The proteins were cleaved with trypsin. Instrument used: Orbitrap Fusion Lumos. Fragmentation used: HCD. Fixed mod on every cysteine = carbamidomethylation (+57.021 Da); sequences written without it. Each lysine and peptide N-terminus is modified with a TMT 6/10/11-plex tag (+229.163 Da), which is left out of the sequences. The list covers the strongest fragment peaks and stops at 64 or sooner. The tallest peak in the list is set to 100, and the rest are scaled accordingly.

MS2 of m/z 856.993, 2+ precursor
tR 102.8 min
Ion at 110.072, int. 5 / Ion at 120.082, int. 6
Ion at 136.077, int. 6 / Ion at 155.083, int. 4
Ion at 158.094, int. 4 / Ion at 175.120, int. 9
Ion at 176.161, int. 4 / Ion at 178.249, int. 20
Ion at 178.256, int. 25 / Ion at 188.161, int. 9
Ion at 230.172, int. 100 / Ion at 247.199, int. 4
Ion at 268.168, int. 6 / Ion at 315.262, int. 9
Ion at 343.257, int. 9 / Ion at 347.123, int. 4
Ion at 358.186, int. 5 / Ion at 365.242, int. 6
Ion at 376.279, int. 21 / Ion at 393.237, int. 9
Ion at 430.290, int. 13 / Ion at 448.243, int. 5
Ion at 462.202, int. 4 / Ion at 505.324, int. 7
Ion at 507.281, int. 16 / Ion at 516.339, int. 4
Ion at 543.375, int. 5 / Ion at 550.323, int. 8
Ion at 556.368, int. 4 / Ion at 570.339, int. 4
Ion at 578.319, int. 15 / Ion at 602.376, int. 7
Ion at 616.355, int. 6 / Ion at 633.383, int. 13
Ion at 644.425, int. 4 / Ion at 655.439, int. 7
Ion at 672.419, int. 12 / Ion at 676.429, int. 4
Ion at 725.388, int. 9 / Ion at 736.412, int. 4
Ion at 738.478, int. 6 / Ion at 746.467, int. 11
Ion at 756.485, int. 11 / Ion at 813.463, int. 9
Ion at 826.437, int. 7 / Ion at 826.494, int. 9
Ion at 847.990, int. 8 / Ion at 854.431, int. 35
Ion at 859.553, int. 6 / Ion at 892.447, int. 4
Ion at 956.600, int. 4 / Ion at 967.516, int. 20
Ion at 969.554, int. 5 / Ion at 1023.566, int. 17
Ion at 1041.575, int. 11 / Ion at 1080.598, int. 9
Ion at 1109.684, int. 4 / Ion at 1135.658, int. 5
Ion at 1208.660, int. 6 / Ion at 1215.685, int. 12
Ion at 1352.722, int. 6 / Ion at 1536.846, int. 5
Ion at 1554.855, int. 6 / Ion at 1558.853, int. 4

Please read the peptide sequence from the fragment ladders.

The precursor appears at m/z 856.993 with charge 2+; its neutral mass is 1711.971 Da.

y series, C-terminal residue first, counted from water plus a proton (19.018):
y1 376.279: +357.261 = K(+229.16)
y2 505.324: +129.045 = E
y3 633.383: +128.059 = Q
y4 746.467: +113.084 = L/I
y5 859.553: +113.086 = L/I
y7 1135.658: +276.105 = a gap consistent with E + F
Last y ion to whole peptide (MH+): 577.32 = a stretch of undetermined residues

Starting from a proton (1.007), the b series reads from the N-terminus:
b1 393.237: +392.230 = Y with the terminal +229.16
b2 507.281: +114.044 = N
b3 578.319: +71.038 = A
b4 725.388: +147.069 = F
b5 854.431: +129.043 = E
b6 967.516: +113.085 = L/I
b7 1080.598: +113.082 = L/I
b8 1208.660: +128.062 = Q
Interval from the last b ion to the full peptide (MH+ less H2O): 486.31 = a gap consistent with E + K(+229.16)

The peptide in the match is YNAFELIQEK, at 1711.955 Da by calculation. The masses do not tell L from I, so that choice is not read from the ladders.

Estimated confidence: almost certain
Assigned peaks:
imm. F	120.082
imm. Y	136.077
whole tag	230.172
a1+	365.242
y1+	376.279
b1+	393.237
int(NAFE)	462.202
y2+	505.324
b2+	507.281
a3+	550.323
b3+	578.319
y3-NH3+	616.355
y3+	633.383
b4+	725.388
y4+	746.467
a5+	826.437
p-H2O++	847.990
b5+	854.431
y5+	859.553
b6+	967.516
b7+	1080.598
y7+	1135.658
b8+	1208.660